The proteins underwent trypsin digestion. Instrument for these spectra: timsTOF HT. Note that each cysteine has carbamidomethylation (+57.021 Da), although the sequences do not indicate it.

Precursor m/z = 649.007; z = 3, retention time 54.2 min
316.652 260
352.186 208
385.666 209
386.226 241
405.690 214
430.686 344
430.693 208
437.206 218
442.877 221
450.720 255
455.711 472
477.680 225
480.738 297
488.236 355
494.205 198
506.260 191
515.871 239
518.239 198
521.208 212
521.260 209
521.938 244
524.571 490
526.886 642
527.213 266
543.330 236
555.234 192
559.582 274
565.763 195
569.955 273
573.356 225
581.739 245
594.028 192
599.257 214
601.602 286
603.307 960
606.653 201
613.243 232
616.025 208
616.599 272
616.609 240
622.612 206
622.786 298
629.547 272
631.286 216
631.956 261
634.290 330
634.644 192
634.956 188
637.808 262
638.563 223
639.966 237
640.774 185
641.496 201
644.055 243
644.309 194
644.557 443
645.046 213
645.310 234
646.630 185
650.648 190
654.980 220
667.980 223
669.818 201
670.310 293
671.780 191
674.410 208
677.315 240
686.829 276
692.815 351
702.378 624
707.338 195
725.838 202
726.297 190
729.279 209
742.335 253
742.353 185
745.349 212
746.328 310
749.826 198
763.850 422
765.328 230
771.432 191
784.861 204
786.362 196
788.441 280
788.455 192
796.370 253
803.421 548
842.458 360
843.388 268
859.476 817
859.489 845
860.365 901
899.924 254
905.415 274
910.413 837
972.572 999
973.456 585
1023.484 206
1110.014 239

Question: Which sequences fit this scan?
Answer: FHDQAFNIIANTEILAK, near certain

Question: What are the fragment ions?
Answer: 573.356 is y5, 674.410 is y6, 788.455 is y7, 859.489 is y8, 972.572 is y9, 543.330 is y10^2, 599.257 is b5, 746.328 is b6, 860.365 is b7, 430.686 is b7^2, 973.456 is b8, 686.829 is b12^2, 771.432 is y7-NH3, 842.458 is y8-NH3, 742.353 is b13-H2O^2

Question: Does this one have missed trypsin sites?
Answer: Zero.

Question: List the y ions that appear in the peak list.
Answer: y5, y6, y7, y8, y9 and y10.

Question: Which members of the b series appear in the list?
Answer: b5, b6, b7, b8 and b12.